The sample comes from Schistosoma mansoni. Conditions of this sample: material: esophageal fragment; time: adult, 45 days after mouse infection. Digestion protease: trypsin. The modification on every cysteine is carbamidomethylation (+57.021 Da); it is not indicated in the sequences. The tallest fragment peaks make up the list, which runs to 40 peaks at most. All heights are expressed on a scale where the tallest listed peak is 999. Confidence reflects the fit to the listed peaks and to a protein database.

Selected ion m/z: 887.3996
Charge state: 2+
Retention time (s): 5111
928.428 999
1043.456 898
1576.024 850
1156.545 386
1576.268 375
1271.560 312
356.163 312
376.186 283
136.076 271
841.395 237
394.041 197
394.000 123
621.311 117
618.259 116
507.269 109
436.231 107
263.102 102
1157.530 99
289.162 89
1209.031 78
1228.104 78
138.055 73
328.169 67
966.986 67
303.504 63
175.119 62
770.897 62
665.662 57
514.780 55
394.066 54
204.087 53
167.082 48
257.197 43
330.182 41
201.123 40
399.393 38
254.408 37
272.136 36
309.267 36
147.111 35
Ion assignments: 175.119 [y1], 289.162 [y2], 436.231 [y3], 507.269 [y4], 621.311 [y5], 841.395 [y7], 928.428 [y8], 1043.456 [y9], 1156.545 [y10], 1271.560 [y11], 356.163 [b3], 618.259 [b5], 272.136 [y2-17], 328.169 [a3], 263.102 [internal FD], 376.186 [internal LFD], 136.076 [imm. Y]
Possible sequences:
* [Gln->pyro-Glu]-QMLFDLDSGYNAFNR | high, 99%
Calculated monoisotopic mass: 1772.7828 Da
Precursor mass error: +1.0 ppm
Intensity explained: 63%
Backbone bonds with an ion: 11 of 14
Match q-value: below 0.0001
Precursor neutral mass: 1772.785 Da
Order not shown by the fragments: Q1-L3, G9-Y10